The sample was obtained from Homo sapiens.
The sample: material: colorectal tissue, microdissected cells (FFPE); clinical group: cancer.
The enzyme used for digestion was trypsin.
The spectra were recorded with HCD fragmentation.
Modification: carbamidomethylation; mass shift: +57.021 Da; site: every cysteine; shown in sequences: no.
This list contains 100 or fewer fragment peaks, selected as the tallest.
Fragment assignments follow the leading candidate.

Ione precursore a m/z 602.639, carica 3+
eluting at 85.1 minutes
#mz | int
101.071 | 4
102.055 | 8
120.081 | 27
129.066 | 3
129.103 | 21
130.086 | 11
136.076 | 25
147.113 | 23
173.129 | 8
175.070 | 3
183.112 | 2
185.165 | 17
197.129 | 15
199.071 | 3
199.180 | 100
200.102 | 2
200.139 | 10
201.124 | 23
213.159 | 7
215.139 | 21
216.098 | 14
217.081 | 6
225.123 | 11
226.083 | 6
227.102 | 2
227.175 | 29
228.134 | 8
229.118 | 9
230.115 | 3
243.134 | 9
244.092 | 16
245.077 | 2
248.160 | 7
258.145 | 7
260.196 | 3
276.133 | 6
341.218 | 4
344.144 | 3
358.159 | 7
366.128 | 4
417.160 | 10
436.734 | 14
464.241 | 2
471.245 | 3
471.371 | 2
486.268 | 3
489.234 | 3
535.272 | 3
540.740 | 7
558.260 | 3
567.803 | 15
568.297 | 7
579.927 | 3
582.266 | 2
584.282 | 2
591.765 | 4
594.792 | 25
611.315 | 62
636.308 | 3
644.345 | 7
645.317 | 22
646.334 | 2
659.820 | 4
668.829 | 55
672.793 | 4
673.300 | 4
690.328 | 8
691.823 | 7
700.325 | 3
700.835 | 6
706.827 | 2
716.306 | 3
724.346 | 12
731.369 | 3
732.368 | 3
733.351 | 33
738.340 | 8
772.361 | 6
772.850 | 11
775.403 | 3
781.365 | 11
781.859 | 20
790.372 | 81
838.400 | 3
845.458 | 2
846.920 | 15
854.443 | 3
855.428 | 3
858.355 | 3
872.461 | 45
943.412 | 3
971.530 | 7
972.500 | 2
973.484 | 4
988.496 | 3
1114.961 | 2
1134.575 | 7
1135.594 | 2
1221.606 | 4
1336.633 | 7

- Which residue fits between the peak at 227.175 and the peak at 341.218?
  Difference 114.043, in line with asparagine (N) (residue mass 114.043).

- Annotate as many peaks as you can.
  147.113: y1; 775.403: y7; 872.461: y8; 436.734: y8^2; 971.530: y9; 486.268: y9^2; 567.803: y10^2; 611.315: y11^2; 1336.633: y12; 668.829: y12^2; 733.351: y13^2; 489.234: y13^3; 790.372: y14^2; 846.920: y15^2; 227.175: b2; 341.218: b3; 129.103: y1-18; 130.086: y1-17; 258.145: y2-17; 854.443: y8-18; 855.428: y8-17; 659.820: y12-18^2; 724.346: y13-18^2; 781.365: y14-18^2; 781.859: y14-17^2; 838.400: y15-17^2; 199.180: a2; 129.066: AG internal; 197.129: VP internal; 200.139: LN-28 internal; 216.098: SQ internal; 217.081: EN[Deamidated]-28 internal; 226.083: NE-18 internal; 228.134: LN internal; 244.092: NE internal; 245.077: EN[Deamidated] internal; 366.128: N[Deamidated]SY internal; 101.071: Q immonium; 102.055: E immonium; 136.076: Y immonium

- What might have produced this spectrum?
  LLNEN[Deamidated]SYVPREAGSQK
Assignment confidence: very strong